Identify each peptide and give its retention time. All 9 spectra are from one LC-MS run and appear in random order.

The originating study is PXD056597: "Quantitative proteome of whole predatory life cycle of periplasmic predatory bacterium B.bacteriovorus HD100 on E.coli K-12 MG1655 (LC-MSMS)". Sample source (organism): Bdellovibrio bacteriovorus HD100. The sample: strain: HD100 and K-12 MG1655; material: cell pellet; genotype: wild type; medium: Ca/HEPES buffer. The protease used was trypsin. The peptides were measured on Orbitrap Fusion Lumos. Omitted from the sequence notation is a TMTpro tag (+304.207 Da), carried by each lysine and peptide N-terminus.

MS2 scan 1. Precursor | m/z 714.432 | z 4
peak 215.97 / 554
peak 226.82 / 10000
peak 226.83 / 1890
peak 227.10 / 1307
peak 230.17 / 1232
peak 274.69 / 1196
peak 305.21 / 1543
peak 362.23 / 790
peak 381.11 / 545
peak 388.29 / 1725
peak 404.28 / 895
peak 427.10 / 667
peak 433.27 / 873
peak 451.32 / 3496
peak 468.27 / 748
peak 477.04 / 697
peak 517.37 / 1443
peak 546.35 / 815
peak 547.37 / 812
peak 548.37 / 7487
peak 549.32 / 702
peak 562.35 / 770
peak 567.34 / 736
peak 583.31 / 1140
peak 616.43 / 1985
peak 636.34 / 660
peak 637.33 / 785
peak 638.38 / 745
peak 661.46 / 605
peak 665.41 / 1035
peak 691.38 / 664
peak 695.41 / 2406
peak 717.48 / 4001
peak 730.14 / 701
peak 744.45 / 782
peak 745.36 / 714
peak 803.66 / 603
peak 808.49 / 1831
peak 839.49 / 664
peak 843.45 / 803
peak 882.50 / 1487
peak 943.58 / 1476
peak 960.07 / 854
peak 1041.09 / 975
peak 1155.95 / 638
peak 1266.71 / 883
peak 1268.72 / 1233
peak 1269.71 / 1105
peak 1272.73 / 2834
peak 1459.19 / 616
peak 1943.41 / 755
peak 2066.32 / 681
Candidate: VIVTPEVGEQKEYLIPK
Assignment confidence: almost certain, 99%
Also possible: none close
Assigned peaks: 548.37 y2, 717.48 b4, 451.32 y1, 616.43 b3, 305.21 whole tag, 943.58 b6, 517.37 b2, 274.69 y2^2+, 1041.09 b13^2+, 404.28 b1, 661.46 y3
RT: 79.5 min

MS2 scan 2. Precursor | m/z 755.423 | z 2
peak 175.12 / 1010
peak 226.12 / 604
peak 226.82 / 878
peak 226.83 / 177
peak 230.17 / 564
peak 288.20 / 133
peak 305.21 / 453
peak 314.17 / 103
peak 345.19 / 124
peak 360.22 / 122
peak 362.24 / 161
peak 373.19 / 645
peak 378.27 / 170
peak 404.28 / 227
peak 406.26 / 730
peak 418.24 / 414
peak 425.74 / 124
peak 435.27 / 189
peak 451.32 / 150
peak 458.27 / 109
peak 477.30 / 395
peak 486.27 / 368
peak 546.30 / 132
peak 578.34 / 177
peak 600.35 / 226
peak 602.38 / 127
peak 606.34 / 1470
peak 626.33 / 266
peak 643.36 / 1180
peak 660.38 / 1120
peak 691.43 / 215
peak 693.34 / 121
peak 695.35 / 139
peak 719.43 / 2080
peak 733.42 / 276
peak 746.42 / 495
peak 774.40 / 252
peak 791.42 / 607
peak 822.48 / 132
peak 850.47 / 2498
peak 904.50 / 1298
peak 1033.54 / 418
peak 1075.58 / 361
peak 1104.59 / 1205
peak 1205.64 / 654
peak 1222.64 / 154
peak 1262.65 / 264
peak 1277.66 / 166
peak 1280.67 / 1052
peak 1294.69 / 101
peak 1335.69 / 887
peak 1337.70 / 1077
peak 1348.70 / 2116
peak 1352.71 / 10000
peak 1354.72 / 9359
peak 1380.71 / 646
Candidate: TAEIMPQFLR
Assignment confidence: almost certain, 99%
Also possible: none close
Assigned peaks: 850.47 b5, 719.43 b4, 606.34 b3, 904.50 y7, 1104.59 y9, 643.36 y5-NH3, 660.38 y5, 175.12 y1, 406.26 b1, 373.19 internal-PQF, 791.42 y6, 746.42 parent-H2O^2+, 305.21 whole tag, 1033.54 y8, 418.24 y3-NH3, 477.30 b2, 486.27 internal-PQFL, 1075.58 b7, 774.40 y6-NH3, 691.43 a4, 435.27 y3, 578.34 a3, 378.27 a1, 1222.64 b8, 288.20 y2, 822.48 a5, 314.17 internal-AEI
RT: 78.7 min

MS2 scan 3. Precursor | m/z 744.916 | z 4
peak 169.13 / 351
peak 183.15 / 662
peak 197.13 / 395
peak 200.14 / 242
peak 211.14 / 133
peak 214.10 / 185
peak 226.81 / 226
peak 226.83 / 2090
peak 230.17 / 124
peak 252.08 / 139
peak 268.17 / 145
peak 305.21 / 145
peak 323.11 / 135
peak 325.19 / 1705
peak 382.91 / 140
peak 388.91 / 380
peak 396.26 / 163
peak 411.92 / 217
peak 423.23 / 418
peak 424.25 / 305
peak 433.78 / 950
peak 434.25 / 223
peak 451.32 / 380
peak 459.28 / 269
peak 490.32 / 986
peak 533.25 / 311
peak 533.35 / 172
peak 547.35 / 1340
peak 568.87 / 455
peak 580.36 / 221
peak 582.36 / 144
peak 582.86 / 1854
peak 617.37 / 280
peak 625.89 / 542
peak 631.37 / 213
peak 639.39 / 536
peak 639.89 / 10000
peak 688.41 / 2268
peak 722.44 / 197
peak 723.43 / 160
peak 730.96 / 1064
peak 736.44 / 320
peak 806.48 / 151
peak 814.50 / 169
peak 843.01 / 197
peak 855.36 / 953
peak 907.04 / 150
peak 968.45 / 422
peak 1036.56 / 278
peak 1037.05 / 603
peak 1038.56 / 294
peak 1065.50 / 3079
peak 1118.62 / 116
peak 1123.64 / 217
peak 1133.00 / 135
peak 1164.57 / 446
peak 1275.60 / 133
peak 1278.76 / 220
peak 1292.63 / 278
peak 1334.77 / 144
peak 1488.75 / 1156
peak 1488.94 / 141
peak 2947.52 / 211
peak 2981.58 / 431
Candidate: EKLNANPIPVQVPIGMEDTFR
Assignment confidence: almost certain, 99%
Also possible: none close
Assigned peaks: 639.89 b6^2+, 1065.50 y9, 688.41 b7^2+, 582.86 b5^2+, 325.19 internal-NPI, 547.35 b4^2+, 1488.75 y13, 490.32 b3^2+, 855.36 y7, 433.78 b2^2+, 183.15 internal-PI-CO, 1164.57 y10, 968.45 y8, 423.23 y3, 197.13 internal-PV, 169.13 internal-PV-CO, 736.44 b8-NH3^2+, 533.25 y9^2+, 424.25 internal-PVQV, 1292.63 y11, 434.25 b1, 1278.76 b6, 631.37 b6-NH3^2+, 843.01 b10^2+, 907.04 b11^2+, 305.21 whole tag, 268.17 internal-PIG, 211.14 internal-PI, 1275.60 y11-NH3
RT: 82.9 min

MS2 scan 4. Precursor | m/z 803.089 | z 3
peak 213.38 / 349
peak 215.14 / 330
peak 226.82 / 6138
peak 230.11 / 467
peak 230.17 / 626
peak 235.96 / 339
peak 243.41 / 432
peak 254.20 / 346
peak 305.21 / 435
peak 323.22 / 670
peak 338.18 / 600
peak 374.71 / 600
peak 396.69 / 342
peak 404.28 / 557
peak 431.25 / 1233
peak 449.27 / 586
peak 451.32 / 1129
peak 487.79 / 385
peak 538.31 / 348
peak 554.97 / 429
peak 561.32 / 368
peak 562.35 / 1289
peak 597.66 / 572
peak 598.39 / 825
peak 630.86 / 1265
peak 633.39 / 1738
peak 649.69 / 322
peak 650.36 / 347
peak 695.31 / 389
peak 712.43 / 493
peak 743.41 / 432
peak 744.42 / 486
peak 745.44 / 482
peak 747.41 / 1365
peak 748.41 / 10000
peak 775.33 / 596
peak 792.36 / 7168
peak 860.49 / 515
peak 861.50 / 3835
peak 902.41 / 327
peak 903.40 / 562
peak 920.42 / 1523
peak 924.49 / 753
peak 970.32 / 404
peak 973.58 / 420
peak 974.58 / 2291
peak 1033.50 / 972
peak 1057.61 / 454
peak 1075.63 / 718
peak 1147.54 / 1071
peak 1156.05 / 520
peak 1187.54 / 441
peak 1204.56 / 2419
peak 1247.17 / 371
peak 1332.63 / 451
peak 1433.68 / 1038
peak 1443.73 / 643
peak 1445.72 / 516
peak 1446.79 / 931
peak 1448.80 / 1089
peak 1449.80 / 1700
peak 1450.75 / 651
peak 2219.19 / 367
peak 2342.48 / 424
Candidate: GSLADILTQGNLQPNNEYR
Assignment confidence: almost certain, 99%
Also possible: none close
Assigned peaks: 748.41 b5, 792.36 y6, 861.50 b6, 1204.56 y10, 974.58 b7, 633.39 b4, 920.42 y7, 562.35 b3, 431.25 b2-H2O, 1147.54 y9, 1433.68 y12, 1033.50 y8, 1075.63 b8, 338.18 y2, 775.33 y6-NH3, 449.27 b2, 903.40 y7-NH3, 230.11 internal-TQ, 1057.61 b8-H2O, 1332.63 y11, 1187.54 y10-NH3, 305.21 whole tag, 695.31 y5, 396.69 y6^2+, 215.14 internal-LT, 902.41 y7-H2O
RT: 79.8 min

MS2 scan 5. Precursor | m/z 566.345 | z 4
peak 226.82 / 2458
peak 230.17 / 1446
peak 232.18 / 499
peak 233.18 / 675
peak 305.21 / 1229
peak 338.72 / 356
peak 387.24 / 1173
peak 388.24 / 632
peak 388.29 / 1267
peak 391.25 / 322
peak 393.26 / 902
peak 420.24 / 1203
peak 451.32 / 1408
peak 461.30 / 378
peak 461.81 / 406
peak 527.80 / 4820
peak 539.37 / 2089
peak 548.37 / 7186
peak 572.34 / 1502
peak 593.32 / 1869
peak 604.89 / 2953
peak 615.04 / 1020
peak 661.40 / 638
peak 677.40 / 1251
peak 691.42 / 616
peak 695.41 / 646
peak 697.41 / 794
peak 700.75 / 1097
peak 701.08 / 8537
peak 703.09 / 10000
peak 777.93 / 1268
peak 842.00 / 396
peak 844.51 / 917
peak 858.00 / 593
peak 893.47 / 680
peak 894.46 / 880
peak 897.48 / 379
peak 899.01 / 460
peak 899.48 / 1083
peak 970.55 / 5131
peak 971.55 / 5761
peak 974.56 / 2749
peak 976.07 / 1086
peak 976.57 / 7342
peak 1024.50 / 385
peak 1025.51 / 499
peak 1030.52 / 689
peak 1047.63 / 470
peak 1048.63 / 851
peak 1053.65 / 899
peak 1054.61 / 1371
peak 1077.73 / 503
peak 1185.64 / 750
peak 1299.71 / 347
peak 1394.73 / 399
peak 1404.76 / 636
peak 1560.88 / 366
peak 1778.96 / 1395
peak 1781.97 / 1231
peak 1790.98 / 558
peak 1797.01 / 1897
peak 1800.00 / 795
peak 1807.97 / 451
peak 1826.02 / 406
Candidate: DKSDMPKPK
Assignment confidence: almost certain, 99%
Also possible: none close
Assigned peaks: 548.37 y2, 527.80 b4^2+, 604.89 y5^2+, 539.37 y4^2+, 593.32 b5^2+, 572.34 b7^3+, 451.32 y1, 1054.61 b4, 305.21 whole tag, 420.24 b1, 615.04 y8^3+, 1185.64 b5, 661.40 internal-MPK, 858.00 b7^2+, 1077.73 y4
RT: 46.7 min

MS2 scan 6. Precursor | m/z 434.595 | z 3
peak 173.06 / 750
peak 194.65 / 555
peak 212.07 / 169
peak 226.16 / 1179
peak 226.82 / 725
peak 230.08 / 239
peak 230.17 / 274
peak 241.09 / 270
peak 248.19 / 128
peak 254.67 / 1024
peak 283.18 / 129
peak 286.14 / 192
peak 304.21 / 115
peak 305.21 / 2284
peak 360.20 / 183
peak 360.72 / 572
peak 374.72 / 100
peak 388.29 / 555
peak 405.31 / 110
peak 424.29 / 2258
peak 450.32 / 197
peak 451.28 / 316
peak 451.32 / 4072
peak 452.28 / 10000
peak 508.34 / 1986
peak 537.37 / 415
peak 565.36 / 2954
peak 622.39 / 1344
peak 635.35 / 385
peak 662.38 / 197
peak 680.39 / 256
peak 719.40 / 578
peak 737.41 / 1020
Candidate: FIGDGGK
Assignment confidence: almost certain, 99%
Also possible: none close
Assigned peaks: 452.28 b1, 451.32 y1, 565.36 b2, 305.21 whole tag, 424.29 a1, 508.34 y2, 622.39 b3, 226.16 y1^2+, 254.67 y2^2+, 737.41 b4, 173.06 internal-GD, 719.40 b4-H2O, 537.37 a2, 680.39 y4, 230.08 internal-GDG, 662.38 y4-H2O, 286.14 internal-IGD, 360.20 y5-H2O^2+, 283.18 y3^2+
RT: 57.2 min

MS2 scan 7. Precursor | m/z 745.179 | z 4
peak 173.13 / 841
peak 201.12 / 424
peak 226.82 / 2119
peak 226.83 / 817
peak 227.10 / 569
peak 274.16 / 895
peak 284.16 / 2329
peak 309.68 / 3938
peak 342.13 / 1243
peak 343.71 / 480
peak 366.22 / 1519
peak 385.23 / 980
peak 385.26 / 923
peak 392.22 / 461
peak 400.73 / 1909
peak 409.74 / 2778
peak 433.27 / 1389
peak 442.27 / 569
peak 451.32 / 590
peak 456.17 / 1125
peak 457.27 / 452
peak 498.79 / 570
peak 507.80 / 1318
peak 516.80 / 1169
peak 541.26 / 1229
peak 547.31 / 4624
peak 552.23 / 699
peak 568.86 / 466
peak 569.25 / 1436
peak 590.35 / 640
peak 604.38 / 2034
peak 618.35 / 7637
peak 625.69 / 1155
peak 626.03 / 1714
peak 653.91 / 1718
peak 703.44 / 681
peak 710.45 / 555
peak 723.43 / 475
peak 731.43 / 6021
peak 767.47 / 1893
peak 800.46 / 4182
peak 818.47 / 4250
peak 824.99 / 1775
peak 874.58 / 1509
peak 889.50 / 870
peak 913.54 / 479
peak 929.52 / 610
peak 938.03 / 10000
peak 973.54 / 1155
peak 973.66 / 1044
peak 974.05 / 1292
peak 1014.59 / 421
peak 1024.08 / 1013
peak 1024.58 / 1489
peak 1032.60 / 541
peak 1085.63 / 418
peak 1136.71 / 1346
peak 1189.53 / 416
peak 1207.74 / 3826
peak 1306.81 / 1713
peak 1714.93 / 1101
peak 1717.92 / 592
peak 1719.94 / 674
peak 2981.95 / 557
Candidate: QNALSITAPEDNLVAYVGKPIR
Assignment confidence: almost certain, 99%
Also possible: none close
Assigned peaks: 938.03 y14^2+, 618.35 b3, 731.43 b4, 547.31 b2, 818.47 b5, 800.46 b5-H2O, 1207.74 y8, 604.38 y8^2+, 767.47 y11^2+, 824.99 y12^2+, 653.91 y9^2+, 626.03 y14^3+ M+1, 1306.81 y9, 874.58 y5, 1024.58 y16^2+ M+1, 569.25 internal-PEDNL, 433.27 b1, 1136.71 y7, 342.13 internal-PED, 625.69 y14^3+, 456.17 internal-PEDN, 1024.08 y16^2+, 385.26 y3, 889.50 y13^2+, 173.13 internal-LS-CO, 703.44 a4, 590.35 a3, 929.52 y14-NH3^2+, 227.10 internal-PE, 710.45 y10^2+, 1032.60 b7, 913.54 b6-H2O, 568.86 y7^2+, 201.12 internal-LS, 1014.59 b7-H2O, 1085.63 b8-H2O
RT: 82.7 min

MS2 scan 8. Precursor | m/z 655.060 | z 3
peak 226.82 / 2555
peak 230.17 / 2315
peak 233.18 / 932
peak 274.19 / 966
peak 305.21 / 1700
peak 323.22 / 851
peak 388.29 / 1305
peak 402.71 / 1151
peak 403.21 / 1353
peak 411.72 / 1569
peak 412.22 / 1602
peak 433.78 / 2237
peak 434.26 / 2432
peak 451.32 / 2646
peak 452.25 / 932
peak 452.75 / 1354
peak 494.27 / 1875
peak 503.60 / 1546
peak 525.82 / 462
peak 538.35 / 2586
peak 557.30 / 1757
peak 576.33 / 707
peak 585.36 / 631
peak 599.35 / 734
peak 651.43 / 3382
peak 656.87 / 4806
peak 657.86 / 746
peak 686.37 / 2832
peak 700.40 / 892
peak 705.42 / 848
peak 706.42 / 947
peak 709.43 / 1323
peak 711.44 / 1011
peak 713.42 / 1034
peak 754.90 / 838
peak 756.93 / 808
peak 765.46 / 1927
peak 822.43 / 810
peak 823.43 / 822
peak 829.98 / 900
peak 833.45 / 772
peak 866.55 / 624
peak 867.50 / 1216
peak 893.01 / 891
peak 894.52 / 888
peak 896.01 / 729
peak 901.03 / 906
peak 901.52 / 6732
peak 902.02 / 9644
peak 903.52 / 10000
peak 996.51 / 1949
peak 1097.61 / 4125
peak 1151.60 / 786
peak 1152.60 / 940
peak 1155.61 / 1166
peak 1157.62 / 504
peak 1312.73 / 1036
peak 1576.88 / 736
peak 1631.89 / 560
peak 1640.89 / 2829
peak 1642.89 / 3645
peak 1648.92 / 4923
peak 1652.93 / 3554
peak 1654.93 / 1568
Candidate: EKPSFDLSK
Assignment confidence: almost certain, 99%
Also possible: none close
Assigned peaks: 656.87 b6^2+, 1097.61 y7, 651.43 y3, 451.32 y1, 538.35 y2, 434.26 b1, 433.78 b2^2+, 765.46 y8^2+, 305.21 whole tag, 1312.73 b6, 713.42 b7^2+, 756.93 b8^2+, 599.35 b5^2+, 866.55 b2, 525.82 b4^2+
RT: 61.6 min

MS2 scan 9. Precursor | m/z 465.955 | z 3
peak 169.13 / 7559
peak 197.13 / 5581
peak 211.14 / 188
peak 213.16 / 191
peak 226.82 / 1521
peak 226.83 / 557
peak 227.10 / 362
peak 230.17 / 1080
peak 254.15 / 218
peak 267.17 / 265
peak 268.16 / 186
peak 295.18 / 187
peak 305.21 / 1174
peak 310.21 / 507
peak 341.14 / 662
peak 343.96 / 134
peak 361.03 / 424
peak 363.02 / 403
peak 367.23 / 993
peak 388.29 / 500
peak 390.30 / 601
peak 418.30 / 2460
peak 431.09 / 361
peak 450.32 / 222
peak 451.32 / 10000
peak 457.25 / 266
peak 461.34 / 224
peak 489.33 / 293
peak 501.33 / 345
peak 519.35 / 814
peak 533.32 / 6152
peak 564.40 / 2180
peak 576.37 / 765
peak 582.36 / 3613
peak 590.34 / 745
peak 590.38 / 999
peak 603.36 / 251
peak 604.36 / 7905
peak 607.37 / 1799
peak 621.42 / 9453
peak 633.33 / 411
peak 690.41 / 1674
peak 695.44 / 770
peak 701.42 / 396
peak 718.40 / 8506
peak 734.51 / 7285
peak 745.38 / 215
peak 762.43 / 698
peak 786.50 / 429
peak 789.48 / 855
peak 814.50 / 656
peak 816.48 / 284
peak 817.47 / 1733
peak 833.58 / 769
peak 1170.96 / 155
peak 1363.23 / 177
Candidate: LDAPLMK
Assignment confidence: almost certain, 98%
Also possible: none close
Assigned peaks: 451.32 y1, 604.36 b3, 533.32 b2, 582.36 y2, 418.30 b1, 305.21 whole tag, 695.44 y3, 576.37 a3, 814.50 b5, 390.30 a1, 786.50 a5, 701.42 b4
RT: 70.2 min